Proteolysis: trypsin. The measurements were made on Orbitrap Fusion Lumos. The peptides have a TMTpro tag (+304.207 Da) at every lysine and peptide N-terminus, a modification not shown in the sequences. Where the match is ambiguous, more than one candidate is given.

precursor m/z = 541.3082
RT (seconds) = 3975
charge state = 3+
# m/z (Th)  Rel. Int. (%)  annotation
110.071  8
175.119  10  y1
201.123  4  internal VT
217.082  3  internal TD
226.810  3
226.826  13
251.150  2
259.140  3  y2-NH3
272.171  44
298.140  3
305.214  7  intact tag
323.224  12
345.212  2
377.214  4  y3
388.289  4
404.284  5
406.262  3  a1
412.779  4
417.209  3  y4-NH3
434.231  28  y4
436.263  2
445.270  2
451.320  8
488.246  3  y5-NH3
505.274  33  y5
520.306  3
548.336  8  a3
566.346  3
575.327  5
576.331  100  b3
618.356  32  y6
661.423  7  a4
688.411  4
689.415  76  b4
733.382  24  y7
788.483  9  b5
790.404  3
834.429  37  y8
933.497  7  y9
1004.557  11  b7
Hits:
* EAAIVTDIAGTTR (almost certain, 99%)
Modifications: only the fixed ones; Elemental formula: C63[13C]7H121N17[15N]2O24; Theoretical neutral mass: 1620.9007 Da; Precursor error: +1.3 ppm; Matched intensity: 76%; Bond coverage: 9 of 12; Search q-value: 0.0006; Neutral mass: 1620.903 Da; Residues the ladder does not order: E1-A3